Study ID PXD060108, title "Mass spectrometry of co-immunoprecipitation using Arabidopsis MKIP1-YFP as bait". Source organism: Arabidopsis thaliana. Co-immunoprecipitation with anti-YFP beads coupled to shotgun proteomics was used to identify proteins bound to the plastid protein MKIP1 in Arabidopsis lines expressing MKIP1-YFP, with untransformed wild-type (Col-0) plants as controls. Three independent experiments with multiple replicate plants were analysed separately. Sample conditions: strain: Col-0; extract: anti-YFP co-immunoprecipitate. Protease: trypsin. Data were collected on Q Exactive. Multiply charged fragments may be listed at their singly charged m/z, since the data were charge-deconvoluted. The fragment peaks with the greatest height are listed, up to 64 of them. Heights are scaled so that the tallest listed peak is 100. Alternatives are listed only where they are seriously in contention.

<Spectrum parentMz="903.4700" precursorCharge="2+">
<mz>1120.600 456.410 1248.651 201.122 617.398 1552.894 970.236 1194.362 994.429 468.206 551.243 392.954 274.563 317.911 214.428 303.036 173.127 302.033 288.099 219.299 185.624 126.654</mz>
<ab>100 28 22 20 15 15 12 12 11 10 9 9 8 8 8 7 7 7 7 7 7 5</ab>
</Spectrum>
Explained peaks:
173.127: a(2)
201.122: b(2)
617.398: y(5)
1120.600: y(9)
1248.651: y(11)
Putative peptide: SLEDLGAPEYNPIFLK (high)
Molecular formula: C84H128N18O26; Calculated monoisotopic mass: 1804.9247 Da; Share of listed intensity explained: 49%; Bond coverage: 4 of 15